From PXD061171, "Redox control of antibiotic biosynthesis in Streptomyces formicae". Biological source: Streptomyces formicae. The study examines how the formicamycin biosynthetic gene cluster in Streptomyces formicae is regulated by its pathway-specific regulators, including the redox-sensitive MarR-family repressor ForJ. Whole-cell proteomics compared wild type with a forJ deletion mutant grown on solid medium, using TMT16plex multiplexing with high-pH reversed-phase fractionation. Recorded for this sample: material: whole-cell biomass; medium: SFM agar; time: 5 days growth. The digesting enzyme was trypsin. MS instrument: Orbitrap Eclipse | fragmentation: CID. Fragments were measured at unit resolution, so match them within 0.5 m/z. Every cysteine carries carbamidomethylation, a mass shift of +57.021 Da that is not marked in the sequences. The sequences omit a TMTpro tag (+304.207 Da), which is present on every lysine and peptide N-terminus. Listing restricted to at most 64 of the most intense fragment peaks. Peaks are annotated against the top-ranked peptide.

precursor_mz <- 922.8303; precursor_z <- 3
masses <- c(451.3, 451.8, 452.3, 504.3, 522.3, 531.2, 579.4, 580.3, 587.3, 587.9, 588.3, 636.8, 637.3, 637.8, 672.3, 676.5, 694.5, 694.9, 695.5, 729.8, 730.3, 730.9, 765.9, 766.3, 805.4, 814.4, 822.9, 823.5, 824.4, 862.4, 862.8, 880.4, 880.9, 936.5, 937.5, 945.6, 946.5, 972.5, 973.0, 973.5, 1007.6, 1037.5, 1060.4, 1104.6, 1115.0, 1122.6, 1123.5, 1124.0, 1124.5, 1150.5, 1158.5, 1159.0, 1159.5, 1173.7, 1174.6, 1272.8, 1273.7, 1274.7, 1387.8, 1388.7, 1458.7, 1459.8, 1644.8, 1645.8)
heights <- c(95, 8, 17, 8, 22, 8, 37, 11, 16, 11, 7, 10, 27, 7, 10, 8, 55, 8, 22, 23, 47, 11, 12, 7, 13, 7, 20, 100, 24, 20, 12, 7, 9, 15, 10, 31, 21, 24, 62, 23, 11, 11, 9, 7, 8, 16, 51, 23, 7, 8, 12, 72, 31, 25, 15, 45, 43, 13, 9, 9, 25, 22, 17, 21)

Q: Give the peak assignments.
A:
mz,ion
451.3,y1
522.3,y2
579.4,y3
580.3,y3 iso1
637.3,b10 2+
676.5,y4-H2O
694.5,y4 or b11 2+
730.3,b12 2+
805.4,y5-H2O
822.9,b13 2+
823.5,y5
824.4,y5 iso1
880.9,b14 2+
936.5,y6
937.5,y6 iso1
945.6,b7
946.5,b7 iso1
973.0,b16 2+
1007.6,y7
1037.5,b17 2+
1104.6,y8-H2O
1122.6,y8
1123.5,b19 2+
1159.0,b20 2+
1173.7,b9
1174.6,b9 iso1
1272.8,b10
1273.7,b10 iso1
1387.8,b11
1388.7,b11 iso1
1458.7,b12
1459.8,b12 iso1
1644.8,b13
1645.8,b13 iso1

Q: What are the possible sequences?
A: AQGTGLIDIVDAWDAIEDGAK
Estimated probability: 99%
Alternative assignments: nothing close

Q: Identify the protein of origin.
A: Outer membrane stress sensor protease DegS (KY5_2774, A0A291Q840), residues 625 to 645.

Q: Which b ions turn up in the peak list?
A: b7, b9, b10, b11, b12, b13, b14, b16, b17, b19 and b20.

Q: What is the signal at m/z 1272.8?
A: m/z 1272.8 is identified as b10, representing the first 10 residues (AQGTGLIDIV), charge 1+.

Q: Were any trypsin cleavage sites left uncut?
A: No, none.